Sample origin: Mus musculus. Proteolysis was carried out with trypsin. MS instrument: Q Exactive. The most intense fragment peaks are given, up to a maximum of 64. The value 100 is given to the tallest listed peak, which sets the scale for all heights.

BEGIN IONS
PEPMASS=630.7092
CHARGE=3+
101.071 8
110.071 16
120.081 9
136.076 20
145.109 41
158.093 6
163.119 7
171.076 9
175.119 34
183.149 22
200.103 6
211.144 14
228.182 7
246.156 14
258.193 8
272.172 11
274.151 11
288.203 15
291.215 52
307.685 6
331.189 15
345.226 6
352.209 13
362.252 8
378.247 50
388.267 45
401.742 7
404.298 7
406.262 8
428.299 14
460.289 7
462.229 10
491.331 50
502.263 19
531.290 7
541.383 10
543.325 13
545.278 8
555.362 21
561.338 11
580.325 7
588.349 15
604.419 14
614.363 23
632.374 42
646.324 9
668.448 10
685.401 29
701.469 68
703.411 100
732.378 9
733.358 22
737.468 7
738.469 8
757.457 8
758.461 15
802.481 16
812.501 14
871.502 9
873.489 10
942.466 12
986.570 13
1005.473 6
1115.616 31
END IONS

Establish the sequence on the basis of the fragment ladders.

The 3+ precursor at m/z 630.7092 corresponds to a neutral mass of 1889.106 Da.

y series | from C-terminus | start H2O + H+ (19.018):
y1 291.215: +272.197 = K(+144.10)
y2 378.247: +87.032 = S
y3 491.331: +113.084 = L/I
y4 604.419: +113.088 = L/I
y5 701.469: +97.050 = P
Delta mass, final y ion to intact peptide (MH+): 1188.64 = a stretch of undetermined residues

The b ions, taken from the N-terminus, build up from a proton (1.007):
b1 246.156: +245.149 = T with the terminal +144.10
b3 460.289: +214.133 = a gap that could be L/I + T
b4 561.338: +101.049 = T
b5 632.374: +71.036 = A
b6 703.411: +71.037 = A
b7 802.481: +99.070 = V

b 802.481 plus y 701.469 differs from the neutral mass plus two protons by 387.17 = a stretch of undetermined residues

So far the sequence reads [+144.1021]-T<gap 214.133>TAAV<gap 387.17>PLLSK[+144.1021], with masses in place of the unread parts. L stands for leucine or isoleucine, which have the same mass.

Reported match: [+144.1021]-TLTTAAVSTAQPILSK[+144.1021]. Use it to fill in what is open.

Gap 214.133 -> LT (214.132)
Gap 387.17 -> STAQ (387.175)
The whole peptide comes to 1889.108 Da, against 1889.106 measured.

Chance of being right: 99%
Peak annotations: 703.411: b6+, 701.469: y5+, 291.215: y1+, 378.247: y2+, 491.331: y3+, 632.374: b5+, 145.109: whole tag, 685.401: b6-H2O+, 614.363: b5-H2O+, 183.149: internal PI-CO, 802.481: b7+, 812.501: y6-NH3+, 246.156: b1+, 211.144: internal PI, 604.419: y4+, 543.325: b4-H2O+, 561.338: b4+, 871.502: b8-H2O+, 101.071: imm. Q, 406.262: y6-H2O++, 460.289: b3+, 200.103: internal AQ